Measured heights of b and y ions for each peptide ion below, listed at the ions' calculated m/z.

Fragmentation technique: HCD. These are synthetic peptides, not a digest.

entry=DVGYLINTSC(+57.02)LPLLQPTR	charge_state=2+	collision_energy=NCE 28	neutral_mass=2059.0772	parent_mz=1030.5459
mass/charge & RA & label \\
175.119 & 16 & y1 \\
215.103 & 12 & b2 \\
272.124 & 30 & b3 \\
373.219 & 100 & y3 \\
435.187 & 58 & b4 \\
501.278 & 46 & y4 \\
548.271 & 66 & b5 \\
614.362 & 16 & y5 \\
661.356 & 34 & b6 \\
700.372 & 5 & y12++ \\
775.398 & 8 & b7 \\
813.456 & 6 & y14++ \\
824.499 & 99 & y7 \\
876.446 & 12 & b8 \\
937.583 & 28 & y8 \\
1097.614 & 45 & y9 \\
1184.646 & 42 & y10 \\
1236.593 & 7 & b11 \\
1285.693 & 33 & y11 \\
1399.736 & 58 & y12 \\
1512.820 & 17 & y13 \\

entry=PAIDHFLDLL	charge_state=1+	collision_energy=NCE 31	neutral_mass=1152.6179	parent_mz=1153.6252
mass/charge & RA & label \\
169.097 & 8 & b2 \\
397.208 & 21 & b4 \\
534.267 & 66 & b5 \\
681.336 & 97 & b6 \\
757.424 & 18 & y6 \\
794.420 & 46 & b7 \\
872.451 & 7 & y7 \\
909.446 & 100 & b8 \\
1022.531 & 48 & b9 \\

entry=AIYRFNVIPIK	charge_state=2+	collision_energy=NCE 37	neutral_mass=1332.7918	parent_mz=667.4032
mass/charge & RA & label \\
147.113 & 48 & y1 \\
185.128 & 6 & b2 \\
260.197 & 20 & y2 \\
357.250 & 62 & y3 \\
383.206 & 7 & b6++ \\
432.740 & 6 & b7++ \\
470.334 & 3 & y4 \\
504.293 & 7 & b4 \\
651.361 & 3 & b5 \\
765.404 & 50 & b6 \\
864.473 & 100 & b7 \\
977.557 & 65 & b8 \\
1074.609 & 2 & b9 \\
1149.678 & 2 & y9 \\
1187.693 & 4 & b10 \\

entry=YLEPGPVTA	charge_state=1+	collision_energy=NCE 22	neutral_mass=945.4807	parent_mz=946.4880
mass/charge & RA & label \\
387.224 & 4 & y4 \\
541.298 & 100 & y6 \\
560.271 & 2 & b5 \\
670.341 & 9 & y7 \\
756.393 & 8 & b7 \\
857.440 & 6 & b8 \\

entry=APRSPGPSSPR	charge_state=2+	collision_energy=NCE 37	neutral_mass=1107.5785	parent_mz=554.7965
mass/charge & RA & label \\
169.097 & 9 & b2 \\
175.119 & 24 & y1 \\
255.145 & 66 & b5++ \\
272.172 & 16 & y2 \\
325.198 & 30 & b3 \\
349.185 & 4 & y7++ \\
359.204 & 7 & y3 \\
392.701 & 2 & y8++ \\
412.230 & 16 & b4 \\
470.752 & 24 & y9++ \\
519.278 & 19 & y10++ \\
543.289 & 10 & y5 \\
566.305 & 17 & b6 \\
600.310 & 15 & y6 \\
697.363 & 100 & y7 \\
750.389 & 8 & b8 \\
784.395 & 80 & y8 \\
837.421 & 39 & b9 \\
934.474 & 4 & b10 \\

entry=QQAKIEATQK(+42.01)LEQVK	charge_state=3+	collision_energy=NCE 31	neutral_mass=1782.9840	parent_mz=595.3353
mass/charge & RA & label \\
147.113 & 35 & y1 \\
246.181 & 21 & y2 \\
374.240 & 14 & y3 \\
503.282 & 54 & y4 \\
616.366 & 100 & y5 \\
698.383 & 5 & b6 \\
764.441 & 17 & y13++ \\
786.472 & 93 & y6 \\
914.531 & 28 & y7 \\
998.527 & 31 & b9 \\
1015.578 & 20 & y8 \\

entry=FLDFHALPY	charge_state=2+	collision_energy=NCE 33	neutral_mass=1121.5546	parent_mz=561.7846
mass/charge & RA & label \\
182.081 & 6 & y1 \\
261.160 & 7 & b2 \\
279.134 & 100 & y2 \\
330.661 & 2 & b5++ \\
366.179 & 2 & b6++ \\
376.187 & 3 & b3 \\
392.218 & 3 & y3 \\
600.314 & 2 & y5 \\
660.314 & 6 & b5 \\
731.351 & 37 & b6 \\
747.382 & 2 & y6 \\
844.435 & 30 & b7 \\
862.409 & 5 & y7 \\
975.493 & 2 & y8 \\

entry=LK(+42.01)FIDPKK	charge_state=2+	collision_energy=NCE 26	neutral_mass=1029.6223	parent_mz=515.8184
mass/charge & RA & label \\
147.113 & 12 & y1 \\
275.208 & 4 & y2 \\
284.197 & 89 & b2 \\
372.261 & 100 & y3 \\
431.265 & 27 & b3 \\
459.276 & 23 & y7++ \\
487.287 & 11 & y4 \\
544.349 & 7 & b4 \\
600.372 & 15 & y5 \\
659.376 & 30 & b5 \\
747.440 & 92 & y6 \\
884.524 & 2 & b7 \\
917.545 & 9 & y7 \\

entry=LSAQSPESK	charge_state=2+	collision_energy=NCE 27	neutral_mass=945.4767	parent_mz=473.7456
mass/charge & RA & label \\
147.113 & 3 & y1 \\
201.123 & 46 & b2 \\
234.145 & 12 & y2 \\
272.160 & 2 & b3 \\
338.169 & 5 & y6++ \\
363.187 & 2 & y3 \\
373.688 & 13 & y7++ \\
400.219 & 5 & b4 \\
417.204 & 7 & y8++ \\
460.240 & 29 & y4 \\
487.251 & 3 & b5 \\
547.272 & 54 & y5 \\
675.331 & 27 & y6 \\
713.346 & 1 & b7 \\
746.368 & 100 & y7 \\
833.400 & 89 & y8 \\